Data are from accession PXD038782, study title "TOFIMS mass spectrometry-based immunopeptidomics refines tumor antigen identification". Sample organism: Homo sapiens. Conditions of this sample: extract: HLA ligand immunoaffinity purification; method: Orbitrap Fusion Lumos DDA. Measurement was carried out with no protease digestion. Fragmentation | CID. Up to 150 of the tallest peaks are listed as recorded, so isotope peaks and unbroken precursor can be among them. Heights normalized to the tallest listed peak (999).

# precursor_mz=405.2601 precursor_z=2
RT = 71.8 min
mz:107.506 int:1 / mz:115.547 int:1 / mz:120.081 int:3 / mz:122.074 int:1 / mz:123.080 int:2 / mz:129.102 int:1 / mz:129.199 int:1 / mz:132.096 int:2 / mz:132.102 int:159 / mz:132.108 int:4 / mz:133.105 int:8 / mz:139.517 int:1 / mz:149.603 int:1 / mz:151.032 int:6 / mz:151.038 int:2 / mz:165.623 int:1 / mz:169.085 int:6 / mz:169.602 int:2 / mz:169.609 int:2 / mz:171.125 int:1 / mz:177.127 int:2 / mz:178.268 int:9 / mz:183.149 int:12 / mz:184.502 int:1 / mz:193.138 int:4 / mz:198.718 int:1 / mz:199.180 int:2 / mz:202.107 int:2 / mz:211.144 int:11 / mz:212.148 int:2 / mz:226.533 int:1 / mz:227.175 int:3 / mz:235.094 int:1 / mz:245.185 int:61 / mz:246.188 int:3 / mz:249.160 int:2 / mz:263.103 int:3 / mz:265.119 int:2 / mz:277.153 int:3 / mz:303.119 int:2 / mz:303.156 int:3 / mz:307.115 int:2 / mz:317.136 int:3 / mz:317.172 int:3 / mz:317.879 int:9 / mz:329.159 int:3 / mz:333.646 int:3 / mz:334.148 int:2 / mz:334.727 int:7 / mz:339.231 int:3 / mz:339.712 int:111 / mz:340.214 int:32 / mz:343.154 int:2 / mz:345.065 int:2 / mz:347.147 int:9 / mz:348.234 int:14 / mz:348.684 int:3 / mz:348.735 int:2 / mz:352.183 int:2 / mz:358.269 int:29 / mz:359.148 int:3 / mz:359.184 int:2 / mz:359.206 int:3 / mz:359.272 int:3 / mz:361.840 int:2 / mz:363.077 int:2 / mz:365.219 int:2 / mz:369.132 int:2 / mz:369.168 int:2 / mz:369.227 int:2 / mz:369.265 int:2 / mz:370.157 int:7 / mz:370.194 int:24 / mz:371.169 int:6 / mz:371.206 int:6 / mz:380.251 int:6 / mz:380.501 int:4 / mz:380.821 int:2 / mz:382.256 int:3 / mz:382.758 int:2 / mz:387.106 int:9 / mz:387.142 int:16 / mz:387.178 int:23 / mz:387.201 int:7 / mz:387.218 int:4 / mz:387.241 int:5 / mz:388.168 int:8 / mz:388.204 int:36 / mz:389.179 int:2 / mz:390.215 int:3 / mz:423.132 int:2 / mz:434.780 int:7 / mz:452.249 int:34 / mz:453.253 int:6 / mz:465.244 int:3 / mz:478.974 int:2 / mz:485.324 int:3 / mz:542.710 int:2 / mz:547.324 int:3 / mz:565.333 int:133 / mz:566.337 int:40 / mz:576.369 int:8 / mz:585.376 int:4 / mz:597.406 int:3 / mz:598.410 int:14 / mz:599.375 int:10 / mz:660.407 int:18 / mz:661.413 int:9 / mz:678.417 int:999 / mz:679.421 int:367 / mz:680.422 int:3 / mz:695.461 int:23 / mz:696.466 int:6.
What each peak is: 132.10 -> y(1) +L, 245.19 -> y(2) +L, 358.27 -> y(3) +L, 599.38 -> y(6) +SPG, 211.14 -> b(2) +PL, 452.25 -> b(5) +SPG, 565.33 -> b(6) +L, 678.42 -> b(7) +L, 227.18 -> y(2)-18, 547.32 -> b(6)-18, 660.41 -> b(7)-18, 183.15 -> a(2), 133.11 -> y(1) 13C, 212.15 -> b(2) 13C, 246.19 -> y(2) 13C, 453.25 -> b(5) 13C, 566.34 -> b(6) 13C, 661.41 -> b(7)-18 13C, 679.42 -> b(7) 13C, 680.42 -> b(7) 13C2
Match: PLSPGLLL, probability 0.70 or IPPGSILL, probability 0.05 or IPPGSILI, probability 0.05 or anything else, probability 0.20